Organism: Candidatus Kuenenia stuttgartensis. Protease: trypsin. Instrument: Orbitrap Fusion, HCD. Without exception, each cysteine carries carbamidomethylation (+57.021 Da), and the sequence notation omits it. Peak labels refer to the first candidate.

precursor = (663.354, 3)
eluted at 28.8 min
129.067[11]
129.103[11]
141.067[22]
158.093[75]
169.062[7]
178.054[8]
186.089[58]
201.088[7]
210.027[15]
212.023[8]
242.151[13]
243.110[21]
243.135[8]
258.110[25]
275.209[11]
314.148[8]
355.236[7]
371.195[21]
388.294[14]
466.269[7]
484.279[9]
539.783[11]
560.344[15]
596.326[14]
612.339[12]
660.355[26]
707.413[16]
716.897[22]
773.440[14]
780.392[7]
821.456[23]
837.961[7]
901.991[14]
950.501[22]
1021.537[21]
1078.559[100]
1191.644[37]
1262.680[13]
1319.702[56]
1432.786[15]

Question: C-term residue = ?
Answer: It is lysine (K).

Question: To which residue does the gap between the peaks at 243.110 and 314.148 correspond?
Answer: Subtraction gives 71.038, which matches the residue mass of alanine (A) (71.037).

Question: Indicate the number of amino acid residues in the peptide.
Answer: 20 residues long.

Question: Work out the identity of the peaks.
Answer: {"275.209": "y2 +KK", "388.294": "y3 +I", "560.344": "y5 +GD", "707.413": "y6 +F", "821.456": "y7 +N", "950.501": "y8 +E", "1021.537": "y9 +A", "1078.559": "y10 +G", "539.783": "y10^2", "1191.644": "y11 +L", "596.326": "y11^2", "1262.680": "y12 +A", "1319.702": "y13 +G", "660.355": "y13^2", "1432.786": "y14 +L", "716.897": "y14^2", "773.440": "y15^2 +L", "837.961": "y16^2 +E", "901.991": "y18^2 +GA", "186.089": "b2 +NA", "243.110": "b3 +G", "314.148": "b4 +A", "129.103": "y1-H2O", "169.062": "b2-NH3", "780.392": "b9-NH3", "158.093": "a2", "129.067": "int AG", "201.088": "int AE", "242.151": "int LGA", "243.135": "int EL", "258.110": "int GAE", "355.236": "int LLGA", "371.195": "int GAEL"}

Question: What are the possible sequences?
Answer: NAGAELLGALGAENFGDIKK
Confidence: 0.99

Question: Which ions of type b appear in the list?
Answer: b2, b3 and b4.

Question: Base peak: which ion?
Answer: The ion y10 gives the peak at m/z 1078.559; it corresponds to the last 10 residues (GAENFGDIKK), charge 1+.

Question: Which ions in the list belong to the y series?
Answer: y2, y3, y5, y6, y7, y8, y9, y10, y11, y12, y13, y14, y15, y16 and y18.